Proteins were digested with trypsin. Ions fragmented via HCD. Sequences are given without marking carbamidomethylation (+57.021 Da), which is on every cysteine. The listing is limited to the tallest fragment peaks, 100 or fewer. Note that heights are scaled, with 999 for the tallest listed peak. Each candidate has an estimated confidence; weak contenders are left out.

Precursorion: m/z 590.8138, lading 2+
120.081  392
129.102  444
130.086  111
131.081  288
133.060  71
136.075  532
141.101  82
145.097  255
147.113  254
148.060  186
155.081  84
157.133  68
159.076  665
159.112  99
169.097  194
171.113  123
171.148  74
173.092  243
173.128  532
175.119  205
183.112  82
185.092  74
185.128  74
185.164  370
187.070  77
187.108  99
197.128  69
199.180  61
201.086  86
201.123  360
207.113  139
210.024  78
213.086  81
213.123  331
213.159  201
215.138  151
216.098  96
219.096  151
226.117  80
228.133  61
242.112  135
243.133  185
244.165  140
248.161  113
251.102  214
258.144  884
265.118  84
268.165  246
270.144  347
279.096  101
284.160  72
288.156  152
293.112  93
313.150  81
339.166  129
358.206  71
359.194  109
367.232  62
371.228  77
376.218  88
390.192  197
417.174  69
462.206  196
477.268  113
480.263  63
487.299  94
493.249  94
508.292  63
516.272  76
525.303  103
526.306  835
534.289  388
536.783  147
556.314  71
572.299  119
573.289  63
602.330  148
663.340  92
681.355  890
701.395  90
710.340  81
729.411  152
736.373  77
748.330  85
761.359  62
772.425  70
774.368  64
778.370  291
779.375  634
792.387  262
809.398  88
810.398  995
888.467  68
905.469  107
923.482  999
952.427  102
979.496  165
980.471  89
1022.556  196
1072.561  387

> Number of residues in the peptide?
Residue count: 11.

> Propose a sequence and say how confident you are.
SAVLEFGTQTK
Posterior probability: 99%
Next best: none found

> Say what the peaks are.
147.113 y(1)
248.161 y(2)
376.218 y(3)
477.268 y(4)
534.289 y(5)
681.355 y(6)
810.398 y(7)
923.482 y(8)
1022.556 y(9)
159.076 b(2)
258.144 b(3)
371.228 b(4)
129.102 y(1)-H2O
130.086 y(1)-NH3
358.206 y(3)-H2O
359.194 y(3)-NH3
516.272 y(5)-H2O
663.340 y(6)-H2O
792.387 y(7)-H2O
905.469 y(8)-H2O
131.081 a(2)
120.081 Imm-F

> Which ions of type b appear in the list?
b2, b3 and b4.